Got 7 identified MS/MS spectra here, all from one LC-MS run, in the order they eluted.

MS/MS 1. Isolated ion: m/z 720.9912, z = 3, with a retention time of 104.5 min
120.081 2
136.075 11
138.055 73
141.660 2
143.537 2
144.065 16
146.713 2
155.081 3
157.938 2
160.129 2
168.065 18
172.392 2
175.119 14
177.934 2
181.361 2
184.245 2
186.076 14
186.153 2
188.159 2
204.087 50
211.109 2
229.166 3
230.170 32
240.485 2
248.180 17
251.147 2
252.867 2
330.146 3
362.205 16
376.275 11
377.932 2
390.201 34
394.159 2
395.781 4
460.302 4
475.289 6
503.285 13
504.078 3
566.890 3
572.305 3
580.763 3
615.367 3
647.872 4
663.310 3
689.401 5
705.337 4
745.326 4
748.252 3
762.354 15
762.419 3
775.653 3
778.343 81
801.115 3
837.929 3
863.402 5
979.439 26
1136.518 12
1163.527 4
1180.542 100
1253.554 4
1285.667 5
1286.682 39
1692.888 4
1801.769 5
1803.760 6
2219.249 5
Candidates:
- (+229.16)-C(+57.02)LC(+57.02)DPGYTGPTC(+57.02)ATR plus O-linked sugar of composition HexNAc1 (+203.079 Da), site not determined (probable, 90%)
Labelled peaks: 1180.542 -> y11, 778.343 -> b4, 138.055 -> oxonium HexNAc fragment, 204.087 -> oxonium HexNAc, 390.201 -> b1, 230.170 -> intact tag, 979.439 -> Y0++, 168.065 -> oxonium HexNAc-2H2O, 144.065 -> oxonium HexNAc fragment, 362.205 -> a1, 762.354 -> y7, 175.119 -> y1, 186.076 -> oxonium HexNAc-H2O, 503.285 -> b2, 136.075 -> immonium Y, 475.289 -> a2, 863.402 -> y8, 1253.554 -> b9, 745.326 -> y7-NH3, 705.337 -> y6, 663.310 -> b3, 155.081 -> int PG

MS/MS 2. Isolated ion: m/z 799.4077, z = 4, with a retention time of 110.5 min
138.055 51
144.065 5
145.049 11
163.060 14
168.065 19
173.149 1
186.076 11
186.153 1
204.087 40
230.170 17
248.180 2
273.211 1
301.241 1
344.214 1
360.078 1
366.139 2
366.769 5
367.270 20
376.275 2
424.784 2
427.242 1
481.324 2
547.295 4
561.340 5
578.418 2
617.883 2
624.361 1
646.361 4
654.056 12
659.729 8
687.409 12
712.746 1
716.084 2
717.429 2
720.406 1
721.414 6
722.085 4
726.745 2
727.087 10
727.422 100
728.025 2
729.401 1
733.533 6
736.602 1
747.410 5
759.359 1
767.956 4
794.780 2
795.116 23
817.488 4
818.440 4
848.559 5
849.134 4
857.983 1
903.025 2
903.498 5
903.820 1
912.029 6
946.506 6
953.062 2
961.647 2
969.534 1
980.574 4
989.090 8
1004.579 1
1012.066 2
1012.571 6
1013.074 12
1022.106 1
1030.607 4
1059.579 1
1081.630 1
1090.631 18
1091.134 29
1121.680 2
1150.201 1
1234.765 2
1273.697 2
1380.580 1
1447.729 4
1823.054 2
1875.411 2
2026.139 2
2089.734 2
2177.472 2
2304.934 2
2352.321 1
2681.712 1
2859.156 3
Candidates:
- (+229.16)-N(+1216.42)VTAQIC(+57.02)IDK(+229.16)K(+229.16) as its M+1 isotope (probable, 90%)
Taxon: Homo sapiens
Labelled peaks: 727.422 -> Y1+++, 138.055 -> oxonium HexNAc fragment, 204.087 -> oxonium HexNAc, 1091.134 -> Y1++ iso1, 795.116 -> Y2+++, 367.270 -> y2++, 168.065 -> oxonium HexNAc-2H2O, 1090.631 -> Y1++, 230.170 -> intact tag, 186.076 -> oxonium HexNAc-H2O, 989.090 -> Y0++, 659.729 -> Y0+++, 733.533 -> y2, 561.340 -> y5++, 144.065 -> oxonium HexNAc fragment, 848.559 -> y3, 767.956 -> y9++, 817.488 -> y10++, 849.134 -> Y3+++, 376.275 -> y1, 617.883 -> y6++, 717.429 -> y8++, 1121.680 -> y5, 1234.765 -> y6, 481.324 -> y4++, 366.139 -> oxonium HexHexNAc, 424.784 -> y3++, 961.647 -> y4, 344.214 -> b1

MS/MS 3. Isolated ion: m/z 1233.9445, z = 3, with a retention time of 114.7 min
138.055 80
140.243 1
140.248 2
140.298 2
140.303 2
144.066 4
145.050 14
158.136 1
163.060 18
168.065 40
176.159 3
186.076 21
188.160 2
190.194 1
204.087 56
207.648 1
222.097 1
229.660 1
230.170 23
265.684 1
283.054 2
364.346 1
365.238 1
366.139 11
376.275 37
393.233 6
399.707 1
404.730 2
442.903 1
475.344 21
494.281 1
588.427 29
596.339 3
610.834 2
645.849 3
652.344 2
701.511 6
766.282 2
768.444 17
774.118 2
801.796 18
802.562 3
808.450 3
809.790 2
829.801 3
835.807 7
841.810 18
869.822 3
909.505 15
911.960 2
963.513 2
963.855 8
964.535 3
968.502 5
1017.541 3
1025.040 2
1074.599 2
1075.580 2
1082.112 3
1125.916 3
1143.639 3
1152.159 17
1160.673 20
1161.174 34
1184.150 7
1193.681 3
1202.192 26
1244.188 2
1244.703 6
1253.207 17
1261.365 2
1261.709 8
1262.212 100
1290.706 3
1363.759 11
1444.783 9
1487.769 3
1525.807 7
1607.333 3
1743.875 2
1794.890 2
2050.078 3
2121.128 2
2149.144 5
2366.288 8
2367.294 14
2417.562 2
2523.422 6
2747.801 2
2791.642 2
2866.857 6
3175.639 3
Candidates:
- (+229.16)-YTGTRPSNLAN(+1378.48)NTILVK(+229.16) as its M+1 isotope (probable, 90%)
Labelled peaks: 1262.212 -> Y1++, 138.055 -> oxonium HexNAc fragment, 204.087 -> oxonium HexNAc, 168.065 -> oxonium HexNAc-2H2O, 376.275 -> y1, 1161.174 -> Y0++ iso1, 588.427 -> y3, 230.170 -> intact tag, 186.076 -> oxonium HexNAc-H2O, 475.344 -> y2, 1160.673 -> Y0++, 841.810 -> Y1+++, 909.505 -> Y2+++, 366.139 -> oxonium HexHexNAc, 1363.759 -> Y2++, 1444.783 -> Y3++, 963.855 -> Y3+++ iso1, 1525.807 -> Y4++, 2523.422 -> Y1, 701.511 -> y4, 393.233 -> b1, 144.066 -> oxonium HexNAc fragment, 1017.541 -> Y4+++, 1290.706 -> b10, 808.450 -> b5, 802.562 -> y5, 645.849 -> b10++, 774.118 -> Y0+++, 963.513 -> Y3+++, 652.344 -> b4, 404.730 -> b5++, 365.238 -> a1, 494.281 -> b2, 229.660 -> y2-NH3++

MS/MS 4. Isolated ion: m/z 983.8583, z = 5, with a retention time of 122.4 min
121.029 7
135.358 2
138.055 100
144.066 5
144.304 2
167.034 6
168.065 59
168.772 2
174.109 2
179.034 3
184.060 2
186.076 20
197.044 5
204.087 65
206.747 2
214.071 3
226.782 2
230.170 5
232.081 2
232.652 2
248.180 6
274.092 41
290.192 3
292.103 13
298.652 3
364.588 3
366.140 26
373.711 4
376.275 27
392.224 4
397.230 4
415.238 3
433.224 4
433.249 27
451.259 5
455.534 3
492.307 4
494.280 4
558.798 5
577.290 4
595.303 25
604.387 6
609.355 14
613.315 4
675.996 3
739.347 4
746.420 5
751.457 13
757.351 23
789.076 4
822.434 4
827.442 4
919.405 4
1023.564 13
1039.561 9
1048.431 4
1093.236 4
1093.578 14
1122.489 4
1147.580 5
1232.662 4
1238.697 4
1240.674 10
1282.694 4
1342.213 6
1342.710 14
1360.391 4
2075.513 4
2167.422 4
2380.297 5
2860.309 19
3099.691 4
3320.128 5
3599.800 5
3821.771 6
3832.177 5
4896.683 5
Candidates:
- (+229.16)-ELHHLQEQNVSNAFLDK(+229.16) with an N-glycan of about 2434 Da, composition not settled, taking the precursor as the M+1 isotope peak (probable, 90%)
Labelled peaks: 138.055 -> oxonium HexNAc fragment, 204.087 -> oxonium HexNAc, 168.065 -> oxonium HexNAc-2H2O, 274.092 -> oxonium NeuAc-H2O, 376.275 -> y1, 366.140 -> oxonium HexHexNAc, 186.076 -> oxonium HexNAc-H2O, 609.355 -> b3, 1342.710 -> Y1++ iso1, 1023.564 -> y7, 751.457 -> y4, 292.103 -> oxonium NeuAc, 1240.674 -> Y0++, 604.387 -> y3, 1342.213 -> Y1++, 230.170 -> intact tag, 558.798 -> b7++, 144.066 -> oxonium HexNAc fragment, 746.420 -> b4, 373.711 -> b4++, 577.290 -> b13+++, 827.442 -> Y0+++, 494.280 -> b6++

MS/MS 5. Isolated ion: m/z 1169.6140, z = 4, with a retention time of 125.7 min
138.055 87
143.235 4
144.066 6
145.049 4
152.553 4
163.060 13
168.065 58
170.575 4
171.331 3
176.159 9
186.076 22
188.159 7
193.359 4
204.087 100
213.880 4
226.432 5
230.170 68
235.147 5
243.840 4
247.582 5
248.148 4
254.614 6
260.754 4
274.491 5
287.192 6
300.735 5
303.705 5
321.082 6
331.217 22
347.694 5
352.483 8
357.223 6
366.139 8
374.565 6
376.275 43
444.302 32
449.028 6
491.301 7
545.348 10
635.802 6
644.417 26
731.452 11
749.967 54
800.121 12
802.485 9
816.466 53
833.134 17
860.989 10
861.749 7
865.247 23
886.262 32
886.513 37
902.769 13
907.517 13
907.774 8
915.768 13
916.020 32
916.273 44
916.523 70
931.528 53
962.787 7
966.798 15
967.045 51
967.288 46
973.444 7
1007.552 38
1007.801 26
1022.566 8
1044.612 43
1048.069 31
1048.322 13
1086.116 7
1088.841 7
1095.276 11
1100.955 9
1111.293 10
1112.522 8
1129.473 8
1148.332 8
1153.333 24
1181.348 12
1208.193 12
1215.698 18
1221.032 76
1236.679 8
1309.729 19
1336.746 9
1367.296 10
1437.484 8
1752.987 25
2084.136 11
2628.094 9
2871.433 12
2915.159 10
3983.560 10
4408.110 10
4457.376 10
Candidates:
- (+229.16)-TITVSAELPK(+229.16)PSISSN(+1216.42)NSK(+229.16)PVEDK(+229.16) as its M+1 isotope (probable, 90%)
Taxon: Homo sapiens
Labelled peaks: 204.087 -> oxonium HexNAc, 138.055 -> oxonium HexNAc fragment, 1221.032 -> Y1+++, 916.523 -> Y1++++ iso2, 230.170 -> intact tag, 168.065 -> oxonium HexNAc-2H2O, 749.967 -> b10++, 931.528 -> b7, 816.466 -> y5, 967.045 -> Y2++++ iso1, 967.288 -> Y2++++ iso2, 916.273 -> Y1++++ iso1, 1044.612 -> b8, 376.275 -> y1, 444.302 -> b2, 916.020 -> Y1++++, 644.417 -> b4, 1153.333 -> Y0+++, 865.247 -> Y0++++, 186.076 -> oxonium HexNAc-H2O, 331.217 -> b1, 966.798 -> Y2++++, 731.452 -> b5, 545.348 -> b3, 802.485 -> b6, 366.139 -> oxonium HexHexNAc, 491.301 -> y2, 144.066 -> oxonium HexNAc fragment

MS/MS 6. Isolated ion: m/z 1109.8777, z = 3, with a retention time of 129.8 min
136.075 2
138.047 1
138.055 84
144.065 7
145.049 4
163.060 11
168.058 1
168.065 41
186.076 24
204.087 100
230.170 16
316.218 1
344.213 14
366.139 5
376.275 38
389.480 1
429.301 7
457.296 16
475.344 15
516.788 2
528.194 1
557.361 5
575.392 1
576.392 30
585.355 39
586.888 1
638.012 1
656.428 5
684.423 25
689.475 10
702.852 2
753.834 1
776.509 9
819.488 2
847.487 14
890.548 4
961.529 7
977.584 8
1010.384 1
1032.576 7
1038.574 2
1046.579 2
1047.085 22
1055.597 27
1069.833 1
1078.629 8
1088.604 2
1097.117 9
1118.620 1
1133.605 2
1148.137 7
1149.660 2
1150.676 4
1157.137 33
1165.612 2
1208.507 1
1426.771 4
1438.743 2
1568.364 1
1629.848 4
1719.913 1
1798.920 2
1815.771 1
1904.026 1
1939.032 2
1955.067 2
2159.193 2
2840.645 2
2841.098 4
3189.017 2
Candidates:
- (+229.16)-NLQVYN(+1216.42)ATSNSLTVK(+229.16) as its M+1 isotope (probable, 90%)
Taxon: Homo sapiens
Labelled peaks: 204.087 -> oxonium HexNAc, 138.055 -> oxonium HexNAc fragment, 168.065 -> oxonium HexNAc-2H2O, 585.355 -> b3, 376.275 -> y1, 1157.137 -> Y1++, 576.392 -> y3, 1055.597 -> Y0++, 684.423 -> b4, 186.076 -> oxonium HexNAc-H2O, 230.170 -> intact tag, 457.296 -> b2, 475.344 -> y2, 847.487 -> b5, 344.213 -> b1, 689.475 -> y4, 776.509 -> y5, 977.584 -> y7, 1078.629 -> y8, 429.301 -> a2, 144.065 -> oxonium HexNAc fragment, 1032.576 -> b7, 961.529 -> b6, 656.428 -> a4, 366.139 -> oxonium HexHexNAc, 557.361 -> a3, 1426.771 -> y11, 890.548 -> y6, 1149.660 -> y9, 1133.605 -> b8, 819.488 -> a5, 136.075 -> immonium Y, 316.218 -> a1, 528.194 -> oxonium Hex2HexNAc

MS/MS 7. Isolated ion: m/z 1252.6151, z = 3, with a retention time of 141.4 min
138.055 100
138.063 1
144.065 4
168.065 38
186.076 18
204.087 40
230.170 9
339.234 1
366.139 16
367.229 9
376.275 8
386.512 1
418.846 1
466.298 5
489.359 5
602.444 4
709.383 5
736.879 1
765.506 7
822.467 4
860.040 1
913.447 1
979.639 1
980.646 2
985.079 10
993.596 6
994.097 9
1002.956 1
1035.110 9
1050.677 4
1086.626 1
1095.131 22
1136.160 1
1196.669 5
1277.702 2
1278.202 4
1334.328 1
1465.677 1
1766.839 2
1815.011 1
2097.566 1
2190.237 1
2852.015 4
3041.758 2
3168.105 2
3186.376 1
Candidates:
- (+229.16)-HVNEINATIYLLK(+229.16), glycosylated (about 1769 Da of glycan, composition uncertain), taking the precursor as the M+1 isotope peak (probable, 90%)
Labelled peaks: 138.055 -> oxonium HexNAc fragment, 204.087 -> oxonium HexNAc, 168.065 -> oxonium HexNAc-2H2O, 1095.131 -> Y1++, 186.076 -> oxonium HexNAc-H2O, 366.139 -> oxonium HexHexNAc, 230.170 -> intact tag, 994.097 -> Y0++ iso1, 367.229 -> b1, 376.275 -> y1, 765.506 -> y4, 993.596 -> Y0++, 466.298 -> b2, 1196.669 -> Y2++, 489.359 -> y2, 709.383 -> b4, 144.065 -> oxonium HexNAc fragment, 602.444 -> y3, 1278.202 -> Y3++ iso1, 822.467 -> b5, 1050.677 -> y7, 1277.702 -> Y3++, 979.639 -> y6, 339.234 -> a1

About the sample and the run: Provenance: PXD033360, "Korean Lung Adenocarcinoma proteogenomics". The sample was taken from Homo sapiens. Sample conditions: material: lung tissue; clinical group: never-smoker lung adenocarcinoma without EGFR or ALK alteration; extract: tryptic peptides, high-pH reversed-phase fraction, global proteome; fraction: 6. Protease: trypsin. The mass spectrometer used was Q Exactive, with HCD as the fragmentation method.